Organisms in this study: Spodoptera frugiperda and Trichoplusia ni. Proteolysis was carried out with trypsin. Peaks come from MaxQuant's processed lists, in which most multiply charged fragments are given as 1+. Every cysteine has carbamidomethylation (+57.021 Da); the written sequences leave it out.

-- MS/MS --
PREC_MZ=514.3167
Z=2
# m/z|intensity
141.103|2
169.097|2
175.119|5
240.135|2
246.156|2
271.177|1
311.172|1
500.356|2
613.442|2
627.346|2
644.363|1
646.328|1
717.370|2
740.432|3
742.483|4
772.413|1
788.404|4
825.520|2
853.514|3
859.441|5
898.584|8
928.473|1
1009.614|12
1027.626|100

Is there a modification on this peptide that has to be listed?
No modifications to list.

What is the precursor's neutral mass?
1026.619 Da, calculated as (m/z − 1.00728) × 2.

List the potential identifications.
1. EREIVILR, probability 0.99

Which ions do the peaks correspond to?
y1 at 175.119, y2-NH3 at 271.177, y4 at 500.356, y5 at 613.442, b5 at 627.346, b6 at 740.432, y6 at 742.483, a7 at 825.520, b7 at 853.514, y7 at 898.584, parent at 1027.626

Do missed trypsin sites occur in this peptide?
1, namely after R2.

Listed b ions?
b5, b6 and b7.

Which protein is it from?
Ankyrin-2 isoform X1 (LOC118280779, A0A9R0DZ57, Spodoptera frugiperda), residues 1013 to 1020 (shared; other genes: 3).